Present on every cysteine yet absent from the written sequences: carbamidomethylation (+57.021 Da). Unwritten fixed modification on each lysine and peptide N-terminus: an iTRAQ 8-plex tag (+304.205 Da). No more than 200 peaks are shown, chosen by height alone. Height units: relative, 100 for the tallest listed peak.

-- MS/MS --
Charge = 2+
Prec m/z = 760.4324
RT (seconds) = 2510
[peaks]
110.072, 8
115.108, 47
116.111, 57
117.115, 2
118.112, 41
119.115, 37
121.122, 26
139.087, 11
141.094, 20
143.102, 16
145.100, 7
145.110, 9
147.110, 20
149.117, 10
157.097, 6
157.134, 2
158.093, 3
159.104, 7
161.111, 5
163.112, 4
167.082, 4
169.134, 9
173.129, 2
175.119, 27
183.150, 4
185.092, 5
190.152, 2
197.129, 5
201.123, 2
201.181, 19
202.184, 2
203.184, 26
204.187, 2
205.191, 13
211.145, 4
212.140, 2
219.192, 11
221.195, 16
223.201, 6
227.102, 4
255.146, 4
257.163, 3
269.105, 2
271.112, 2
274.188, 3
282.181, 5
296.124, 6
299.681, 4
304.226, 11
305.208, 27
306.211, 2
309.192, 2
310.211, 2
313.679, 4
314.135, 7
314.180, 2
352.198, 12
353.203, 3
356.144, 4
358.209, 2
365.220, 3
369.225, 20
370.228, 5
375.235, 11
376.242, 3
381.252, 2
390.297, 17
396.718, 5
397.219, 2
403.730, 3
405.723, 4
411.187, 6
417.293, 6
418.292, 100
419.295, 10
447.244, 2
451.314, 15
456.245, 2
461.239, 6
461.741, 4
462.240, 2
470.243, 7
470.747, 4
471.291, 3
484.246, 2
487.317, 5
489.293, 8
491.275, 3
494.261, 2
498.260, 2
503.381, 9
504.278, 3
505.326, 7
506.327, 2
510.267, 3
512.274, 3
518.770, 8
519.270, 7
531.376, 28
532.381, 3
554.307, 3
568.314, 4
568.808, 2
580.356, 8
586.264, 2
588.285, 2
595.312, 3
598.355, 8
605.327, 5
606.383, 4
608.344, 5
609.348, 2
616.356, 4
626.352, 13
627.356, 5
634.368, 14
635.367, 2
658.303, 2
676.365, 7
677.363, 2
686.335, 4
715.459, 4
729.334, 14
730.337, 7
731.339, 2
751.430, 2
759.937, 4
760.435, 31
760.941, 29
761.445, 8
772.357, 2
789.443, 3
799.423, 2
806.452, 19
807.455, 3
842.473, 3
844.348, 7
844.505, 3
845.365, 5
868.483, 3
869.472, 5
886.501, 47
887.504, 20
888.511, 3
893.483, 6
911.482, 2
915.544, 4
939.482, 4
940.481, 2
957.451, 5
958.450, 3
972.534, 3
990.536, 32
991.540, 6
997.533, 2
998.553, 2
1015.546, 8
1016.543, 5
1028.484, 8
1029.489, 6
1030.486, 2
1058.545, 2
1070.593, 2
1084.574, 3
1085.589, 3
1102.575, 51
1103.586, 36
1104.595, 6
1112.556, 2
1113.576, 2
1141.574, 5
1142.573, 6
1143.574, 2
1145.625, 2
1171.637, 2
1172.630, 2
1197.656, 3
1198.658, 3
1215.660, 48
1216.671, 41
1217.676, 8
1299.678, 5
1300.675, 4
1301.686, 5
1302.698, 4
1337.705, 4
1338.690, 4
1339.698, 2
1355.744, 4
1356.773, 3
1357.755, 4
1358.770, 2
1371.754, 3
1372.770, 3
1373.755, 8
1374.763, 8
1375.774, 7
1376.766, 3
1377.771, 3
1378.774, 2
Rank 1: ISEPLATETVR [firm]
Modified residues: only the fixed ones | Chemical formula: C59[13C]7H114N17[15N]O22 | Theoretical neutral mass: 1518.8560 Da | Explained intensity: 43% | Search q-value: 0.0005
Explained peaks: 115.11 (tag reporter); 116.11 (tag reporter); 117.12 (tag reporter); 118.11 (tag reporter); 119.12 (tag reporter); 121.12 (tag reporter); 158.09 (y1-NH3); 175.12 (y1); 257.16 (y2-NH3); 274.19 (y2); 282.18 (int(PLA)); 296.12 (int(SEP-H2O)); 314.14 (int(SEP)); 358.21 (y3-NH3); 375.24 (y3); 390.30 (a1); 418.29 (b1); 419.30 (b1 M+1); 487.32 (b2-H2O); 504.28 (y4); 505.33 (b2); 506.33 (b2 M+1); 512.27 (int(PLATE)); 605.33 (y5); 606.38 (a3); 616.36 (b3-H2O); 634.37 (b3); 635.37 (b3 M+1); 676.37 (y6); 677.36 (y6 M+1); 751.43 (prec-H2O^2); 760.44 (prec^2); 760.94 (prec^2 M+1); 761.45 (prec^2 M+2); 789.44 (y7); 844.51 (b5); 868.48 (y8-H2O); 869.47 (y8-NH3); 886.50 (y8); 887.50 (y8 M+1); 888.51 (y8 M+2); 915.54 (b6); 997.53 (y9-H2O); 1015.55 (y9); 1016.54 (y9 M+1); 1084.57 (y10-H2O); 1102.58 (y10); 1103.59 (y10 M+1); 1104.60 (y10 M+2); 1145.63 (b8)

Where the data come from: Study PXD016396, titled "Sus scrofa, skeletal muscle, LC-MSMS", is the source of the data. The material is from Sus scrofa domesticus. The sample: run type: fraction series; strain: Duroc x Landrace x Large White crossbred; material: longissimus dorsi skeletal muscle; multiplexed diets: control (1.31% lysine), lysine deficiency (0.83% lysine), lysine rescue, pooled reference; fraction: 10. The proteins had been digested by trypsin. Instrument = Orbitrap Fusion; fragmentation = HCD.